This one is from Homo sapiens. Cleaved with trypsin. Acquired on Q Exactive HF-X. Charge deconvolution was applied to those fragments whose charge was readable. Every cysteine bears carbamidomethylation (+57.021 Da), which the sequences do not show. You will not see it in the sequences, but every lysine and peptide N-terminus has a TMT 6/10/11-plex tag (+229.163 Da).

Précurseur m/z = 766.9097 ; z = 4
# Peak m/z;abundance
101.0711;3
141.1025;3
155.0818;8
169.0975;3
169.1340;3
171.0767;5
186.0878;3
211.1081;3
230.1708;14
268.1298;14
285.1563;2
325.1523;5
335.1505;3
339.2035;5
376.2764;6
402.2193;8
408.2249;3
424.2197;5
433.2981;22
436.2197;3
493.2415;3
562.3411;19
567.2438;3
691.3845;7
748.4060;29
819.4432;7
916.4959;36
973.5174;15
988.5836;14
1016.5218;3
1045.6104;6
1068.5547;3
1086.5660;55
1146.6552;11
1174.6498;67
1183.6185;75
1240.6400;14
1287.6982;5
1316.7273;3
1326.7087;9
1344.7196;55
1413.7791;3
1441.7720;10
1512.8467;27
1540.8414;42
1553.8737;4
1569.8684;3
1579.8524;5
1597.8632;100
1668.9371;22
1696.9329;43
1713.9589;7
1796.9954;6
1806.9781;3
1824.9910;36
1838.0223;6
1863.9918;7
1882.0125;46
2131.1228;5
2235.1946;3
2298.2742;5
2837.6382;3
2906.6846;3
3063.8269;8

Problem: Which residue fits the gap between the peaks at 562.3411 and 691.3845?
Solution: A gap of 129.0434 fits glutamate (E), residue mass 129.0426.

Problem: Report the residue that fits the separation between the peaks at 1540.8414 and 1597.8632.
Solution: Difference 57.0218, in line with glycine (G) (residue mass 57.0215).

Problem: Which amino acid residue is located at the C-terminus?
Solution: Lysine, symbol K.

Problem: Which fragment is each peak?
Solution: 376.2764 y1 +K, 433.2981 y2 +G, 562.3411 y3 +E, 691.3845 y4 +E, 748.4060 y5 +G, 819.4432 y6 +A, 916.4959 y7 +P, 973.5174 y8 +G, 1086.5660 y9 +P(ox), 1183.6185 y10 +P, 1240.6400 y11 +G, 402.2193 b2 +GD, 988.5836 b6, 1045.6104 b7 +G, 1174.6498 b8 +E, 1287.6982 b9 +P(ox), 1344.7196 b10 +G, 1441.7720 b11 +P, 1540.8414 b12 +V, 1597.8632 b13 +G, 1696.9329 b14 +V, 1824.9910 b15 +Q, 1882.0125 b16 +G, 1068.5547 y9-H2O, 1326.7087 b10-H2O, 1579.8524 b13-H2O, 1806.9781 b15-H2O, 1863.9918 b16-H2O, 2131.1228 b19-H2O, 1146.6552 a8, 1316.7273 a10, 1413.7791 a11, 1512.8467 a12, 1569.8684 a13, 1668.9371 a14, 1796.9954 a15, 141.1025 int PA-CO, 155.0818 int GP, 169.0975 int PA, 171.0767 int P(ox)G, 186.0878 int QG, 211.1081 int PP(ox), 268.1298 int P(ox)GP, 285.1563 int GVQ, 325.1523 int GPP(ox)G, 424.2197 int P(ox)GPVG, 436.2197 int PP(ox)GPA, 493.2415 int PP(ox)GPAG, 101.0711 immonium Q, 230.1708 cleaved tag

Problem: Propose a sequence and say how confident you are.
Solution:
#1 GDTGAKGEP(ox)GPVGVQGPP(ox)GPAGEEGK	fairly confident, 90%

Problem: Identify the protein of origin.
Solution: Collagen alpha-1(I) chain (COL1A1, P02452), residues 443 to 468.

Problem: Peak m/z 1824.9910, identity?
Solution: The ion b15 accounts for m/z 1824.9910: the first 15 residues (GDTGAKGEPGPVGVQ), charge 1+.